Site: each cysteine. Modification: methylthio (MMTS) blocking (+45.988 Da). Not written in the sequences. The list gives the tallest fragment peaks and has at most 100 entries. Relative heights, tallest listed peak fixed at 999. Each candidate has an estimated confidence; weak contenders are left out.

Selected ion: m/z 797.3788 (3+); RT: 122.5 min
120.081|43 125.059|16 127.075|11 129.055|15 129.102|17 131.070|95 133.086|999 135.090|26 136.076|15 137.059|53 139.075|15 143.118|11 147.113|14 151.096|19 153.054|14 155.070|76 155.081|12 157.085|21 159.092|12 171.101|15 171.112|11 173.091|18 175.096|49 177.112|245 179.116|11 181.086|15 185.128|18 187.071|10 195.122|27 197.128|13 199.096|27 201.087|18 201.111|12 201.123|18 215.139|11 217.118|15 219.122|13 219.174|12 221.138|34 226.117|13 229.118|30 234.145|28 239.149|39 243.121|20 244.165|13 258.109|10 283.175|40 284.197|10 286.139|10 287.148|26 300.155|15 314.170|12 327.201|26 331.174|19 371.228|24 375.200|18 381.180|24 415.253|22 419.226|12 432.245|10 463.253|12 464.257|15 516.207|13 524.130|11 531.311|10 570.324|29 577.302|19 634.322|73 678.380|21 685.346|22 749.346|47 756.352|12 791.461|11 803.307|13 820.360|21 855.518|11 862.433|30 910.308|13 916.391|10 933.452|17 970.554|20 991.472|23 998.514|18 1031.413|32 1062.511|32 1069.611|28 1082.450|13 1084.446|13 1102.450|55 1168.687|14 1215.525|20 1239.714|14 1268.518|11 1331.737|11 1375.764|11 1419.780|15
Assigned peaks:
y(1) +K	147.113
y(2) +S	234.145
y(3) +M(+15.99)	381.180
y(5) +PV	577.302
y(6) +G	634.322
y(7) +D	749.346
y(8) +L	862.433
y(9) +E	991.472
y(10) +A	1062.511
b(2) +TA	173.091
b(7)	803.307
b(8) +L	916.391
b(9) +D	1031.413
b(10) +A	1102.450
b(11) +L	1215.525
y(1)-H2O	129.102
y(2)-NH3	217.118
y(6)-CH4SO	570.324
y(7)-CH4SO	685.346
y(10)-CH4SO	998.514
b(2)-H2O	155.081
b(10)-H2O	1084.446
ID: TAQEEEDLDALLAELDGPVM(+15.99)SK
Reliability: probable, 90%
Chemical formula: C100H164N24O41S
Share of listed intensity explained: 17%
Precursor neutral mass: 2389.115 Da

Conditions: Taxon: Marchantia polymorpha. The proteins were cleaved with trypsin. The instrument was Orbitrap Exploris 480, and the fragmentation method was HCD.